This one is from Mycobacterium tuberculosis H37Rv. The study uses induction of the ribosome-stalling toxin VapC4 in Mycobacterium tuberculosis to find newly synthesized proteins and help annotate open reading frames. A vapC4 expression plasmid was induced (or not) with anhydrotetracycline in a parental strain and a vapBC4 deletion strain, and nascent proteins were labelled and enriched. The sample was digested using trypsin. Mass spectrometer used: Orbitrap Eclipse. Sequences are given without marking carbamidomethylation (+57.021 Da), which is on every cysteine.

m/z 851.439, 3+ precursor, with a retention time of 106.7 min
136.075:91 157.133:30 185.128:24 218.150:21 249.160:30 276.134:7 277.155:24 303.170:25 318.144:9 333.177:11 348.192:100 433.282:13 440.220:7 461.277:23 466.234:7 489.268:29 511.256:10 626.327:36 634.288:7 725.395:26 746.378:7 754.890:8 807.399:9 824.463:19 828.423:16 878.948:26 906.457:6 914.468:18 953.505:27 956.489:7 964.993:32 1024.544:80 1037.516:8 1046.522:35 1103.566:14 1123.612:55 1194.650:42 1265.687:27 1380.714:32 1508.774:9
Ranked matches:
1) ALYLYTATFQDAAVAEVVHGVDAK, probability 0.99
Theoretical neutral mass: 2551.2959 Da; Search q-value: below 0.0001; Organism: Mycobacterium tuberculosis; Neutral mass: 2551.295 Da
Assignments: b3 348.19 | Y immonium 136.08 | y10 1024.54 | y11 1123.61 | y12 1194.65 | y6 626.33 | y20²⁺ 1046.52 | y19²⁺ 964.99 | y14 1380.71 | internal-LY-CO 249.16 | a2 157.13 | y5 489.27 | y13 1265.69 | y9 953.51 | y17²⁺ 878.95 | internal-LY 277.16 | b2 185.13 | b4 461.28 | y2 218.15 | y8 824.46 | y18²⁺ 914.47 | y16²⁺ 828.42 | a4 433.28 | y3 333.18 | y15 1508.77 | y15²⁺ 754.89 | y20-H2O²⁺ 1037.52 | y15-NH3²⁺ 746.38 | internal-YLY 440.22 | internal-FQ 276.13